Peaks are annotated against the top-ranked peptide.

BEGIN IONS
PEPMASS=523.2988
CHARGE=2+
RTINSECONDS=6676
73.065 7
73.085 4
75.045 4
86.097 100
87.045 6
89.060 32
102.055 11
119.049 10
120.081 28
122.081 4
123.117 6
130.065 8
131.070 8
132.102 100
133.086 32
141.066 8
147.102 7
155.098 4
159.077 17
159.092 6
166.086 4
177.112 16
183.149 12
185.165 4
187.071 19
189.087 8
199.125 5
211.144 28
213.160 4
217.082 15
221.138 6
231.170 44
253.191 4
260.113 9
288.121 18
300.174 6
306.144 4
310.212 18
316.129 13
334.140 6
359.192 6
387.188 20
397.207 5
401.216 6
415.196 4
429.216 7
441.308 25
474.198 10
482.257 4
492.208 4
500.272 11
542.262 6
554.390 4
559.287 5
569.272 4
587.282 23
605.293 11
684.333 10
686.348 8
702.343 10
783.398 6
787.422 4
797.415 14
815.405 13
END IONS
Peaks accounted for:
  86.097 imm. L/I
  102.055 imm. E
  120.081 imm. F
  132.102 y1
  159.077 a2
  183.149 IP-28 internal
  187.071 b2
  211.144 IP internal
  213.160 y2-18
  231.170 y2
  306.144 a3
  310.212 PLV internal
  316.129 b3-18
  334.140 b3
  441.308 y4
  474.198 b5-18
  492.208 b5
  554.390 y5
  587.282 b6-18
  605.293 b6
  684.333 b7-18
  702.343 b7
  797.415 b8-18
Rank 1: GEFGTIPLVL
Assignment confidence: confident
Not ruled out: none
Chemical formula: C50H80N10O14
Error: -2.4 ppm
Share of listed intensity explained: 59%
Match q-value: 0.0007
From protein: CCR4-NOT transcription complex subunit 6 (CNOT6, Q9ULM6)
Position in protein: 400-409

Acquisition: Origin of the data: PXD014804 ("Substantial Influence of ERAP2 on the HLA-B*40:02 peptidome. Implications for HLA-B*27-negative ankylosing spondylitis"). The sample material stems from Homo sapiens. Experimental condition: strain: HMy2.C1R transfected with HLA-B*40:02; material: B lymphoblastoid cells; extract: HLA class I-bound peptides (W6/32 immunoaffinity, acid elution). The peptides went into the measurement without being digested by a protease. MS2 spectra: HCD, acquired on Q Exactive.